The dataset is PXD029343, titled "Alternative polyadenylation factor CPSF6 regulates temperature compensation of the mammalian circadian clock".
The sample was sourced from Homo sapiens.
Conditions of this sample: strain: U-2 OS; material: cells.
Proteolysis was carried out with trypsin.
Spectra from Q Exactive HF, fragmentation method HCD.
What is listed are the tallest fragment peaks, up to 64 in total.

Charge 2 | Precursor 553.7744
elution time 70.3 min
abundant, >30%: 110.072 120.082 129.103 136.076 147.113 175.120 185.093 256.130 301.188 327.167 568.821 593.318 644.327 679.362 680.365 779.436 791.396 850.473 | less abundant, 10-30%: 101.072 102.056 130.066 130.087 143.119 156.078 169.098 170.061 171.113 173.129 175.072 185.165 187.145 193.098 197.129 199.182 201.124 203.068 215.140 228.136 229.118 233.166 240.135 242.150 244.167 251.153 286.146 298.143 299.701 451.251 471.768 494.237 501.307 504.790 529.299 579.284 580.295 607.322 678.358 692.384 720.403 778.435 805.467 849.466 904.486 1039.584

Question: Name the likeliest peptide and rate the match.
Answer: DSLFDLDGPK
How sure: 99%

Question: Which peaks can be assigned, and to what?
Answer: 120.08 imm(F), 129.10 y1-H2O, 130.09 y1-NH3, 147.11 y1, 175.07 a2, 203.07 b2, 244.17 y2, 298.14 b3-H2O, 301.19 y3, 529.30 y5, 644.33 y6, 791.40 y7, 904.49 y8